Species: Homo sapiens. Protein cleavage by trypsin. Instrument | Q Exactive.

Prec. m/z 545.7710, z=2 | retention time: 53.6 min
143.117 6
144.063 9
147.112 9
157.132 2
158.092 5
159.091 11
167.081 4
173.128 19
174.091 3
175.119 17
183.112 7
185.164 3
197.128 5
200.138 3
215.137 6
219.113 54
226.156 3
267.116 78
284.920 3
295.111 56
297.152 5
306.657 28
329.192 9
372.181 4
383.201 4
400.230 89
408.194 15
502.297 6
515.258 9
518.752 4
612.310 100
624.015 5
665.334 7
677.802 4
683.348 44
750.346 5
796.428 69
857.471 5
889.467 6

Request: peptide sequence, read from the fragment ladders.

In neutral form, the 2+ precursor at m/z 545.7710 has a mass of 1089.527 Da.

y series (read from the C-terminus; start 19.018, water plus a proton):
y1 175.119: +156.101 = R
y3 329.192: +154.073 = a gap, perhaps G + P
y4 400.230: +71.038 = A
y5 515.258: +115.028 = D
y6 612.310: +97.052 = P
y7 683.348: +71.038 = A
y8 796.428: +113.080 = L/I
Gap between the last y ion and the whole peptide (MH+): 294.11 = a gap, perhaps F + M(+15.99), or M + Y

Series: b; read from: N-terminus; start: a proton (1.007):
b2 295.111: +294.104 = a gap, perhaps F + M(+15.99), or M + Y
b3 408.194: +113.083 = L/I

From these steps alone: [294.104 Da]LAPDA[154.073 Da]R. L stands for leucine or isoleucine, which have the same mass.

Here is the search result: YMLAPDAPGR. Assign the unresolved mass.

- YM: calculated 294.104, observed 294.104
- PG: calculated 154.074, observed 154.073
Whole peptide: calculated 1089.528 Da, measured 1089.527.

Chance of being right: 99%
Ions assigned: y1-NH3+ = 158.092; y1+ = 175.119; a2+ = 267.116; b2+ = 295.111; y6++ = 306.657; y3+ = 329.192; y4-NH3+ = 383.201; y4+ = 400.230; b3+ = 408.194; y5+ = 515.258; y6+ = 612.310; y7-H2O+ = 665.334; y7+ = 683.348; y8+ = 796.428